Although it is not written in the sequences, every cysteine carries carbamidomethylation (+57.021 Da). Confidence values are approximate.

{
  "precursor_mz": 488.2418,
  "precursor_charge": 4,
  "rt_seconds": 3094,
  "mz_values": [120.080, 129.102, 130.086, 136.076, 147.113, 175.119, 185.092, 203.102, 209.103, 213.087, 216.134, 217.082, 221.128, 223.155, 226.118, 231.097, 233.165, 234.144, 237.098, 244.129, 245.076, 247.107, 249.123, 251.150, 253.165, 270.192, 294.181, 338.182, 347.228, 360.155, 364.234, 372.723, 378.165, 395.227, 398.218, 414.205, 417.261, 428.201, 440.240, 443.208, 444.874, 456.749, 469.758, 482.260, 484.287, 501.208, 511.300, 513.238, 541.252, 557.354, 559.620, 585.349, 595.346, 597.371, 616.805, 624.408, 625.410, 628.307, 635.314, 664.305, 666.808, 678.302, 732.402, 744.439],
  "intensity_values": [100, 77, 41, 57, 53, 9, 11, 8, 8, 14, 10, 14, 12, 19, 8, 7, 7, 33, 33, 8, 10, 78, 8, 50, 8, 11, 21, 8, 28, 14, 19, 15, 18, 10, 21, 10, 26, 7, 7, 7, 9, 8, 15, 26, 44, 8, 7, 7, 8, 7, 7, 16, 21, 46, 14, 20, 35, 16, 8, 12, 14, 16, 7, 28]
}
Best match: [Gln->pyro-Glu]-QYSDKLHSEFHLSTFK
How sure: near certain
Alternative assignments: none found
Mods: cyclisation to pyroglutamate on the N-terminus | Theoretical neutral mass: 1948.9319 Da | Matched intensity: 44% | Backbone bonds with an ion: 9 of 15 | Precursor neutral mass: 1948.938 Da | Order not shown by the fragments: Q1-L6, S8-E9
Peak assignments: 147.113 y1 | 294.181 y2 | 395.227 y3 | 482.260 y4 | 595.346 y5 | 732.402 y6 | 440.240 y7 2+ | 616.805 y10 2+ | 428.201 b7 2+ | 678.302 b11 2+ | 129.102 y1-H2O | 130.086 y1-NH3 | 247.107 a2 | 338.182 int LHS | 398.218 int FHL | 501.208 int HSEF | 120.080 F immonium | 136.076 Y immonium

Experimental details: The sample was taken from Homo sapiens. Sample details: clinical group: histologically normal; time: fetal; material: gut; extract: basic reversed-phase peptide fractionation; method: basic reversed-phase fractionation, LTQ Orbitrap Elite; fraction: 22. The data were collected using HCD fragmentation.